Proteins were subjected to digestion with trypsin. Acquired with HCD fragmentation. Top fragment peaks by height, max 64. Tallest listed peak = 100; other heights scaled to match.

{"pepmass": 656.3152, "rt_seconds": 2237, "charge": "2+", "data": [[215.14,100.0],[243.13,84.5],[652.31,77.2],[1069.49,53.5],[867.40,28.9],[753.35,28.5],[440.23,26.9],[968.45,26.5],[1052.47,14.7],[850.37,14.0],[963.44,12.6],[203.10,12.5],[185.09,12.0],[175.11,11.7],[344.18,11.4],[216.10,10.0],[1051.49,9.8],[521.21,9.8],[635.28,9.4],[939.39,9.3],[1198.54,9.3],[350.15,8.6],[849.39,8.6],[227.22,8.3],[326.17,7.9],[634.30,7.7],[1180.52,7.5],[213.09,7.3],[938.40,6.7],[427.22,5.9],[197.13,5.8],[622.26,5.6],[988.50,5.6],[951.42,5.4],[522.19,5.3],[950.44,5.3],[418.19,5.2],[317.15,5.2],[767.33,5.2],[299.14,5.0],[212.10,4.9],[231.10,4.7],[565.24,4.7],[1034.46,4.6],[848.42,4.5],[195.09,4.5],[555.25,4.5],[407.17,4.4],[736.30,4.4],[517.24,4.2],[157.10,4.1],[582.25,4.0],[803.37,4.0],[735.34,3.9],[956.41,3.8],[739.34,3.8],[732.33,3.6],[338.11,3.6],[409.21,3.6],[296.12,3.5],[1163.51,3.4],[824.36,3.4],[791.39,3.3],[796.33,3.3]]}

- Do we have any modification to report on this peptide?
  No, nothing to report.

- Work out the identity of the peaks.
  175.11	TT-CO internal
185.09	PD-CO internal
195.09	HG internal
203.10	TT internal
213.09	PD internal
215.14	a2
216.10	TN internal
231.10	ET internal
243.13	b2
299.14	TTN-H2O internal
317.15	TTN internal
326.17	b3-H2O
344.18	b3
350.15	PDH internal
407.17	PDHG internal
418.19	TTNT internal
427.22	b4-H2O
440.23	y4
521.21	PDHGN internal
555.25	y5
582.25	b11-NH3²⁺
634.30	y6-H2O
635.28	y6-NH3
652.31	y6
735.34	y7-H2O
753.35	y7
849.39	y8-H2O
850.37	y8-NH3
867.40	y8
950.44	y9-H2O
951.42	y9-NH3
968.45	y9
1051.49	y10-H2O
1052.47	y10-NH3
1069.49	y10
1180.52	b11
1198.54	y11

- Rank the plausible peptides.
  LETTNTPDHGNL, near certain

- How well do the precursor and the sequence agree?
  Theoretical m/z 656.3124; mass error +4.3 ppm.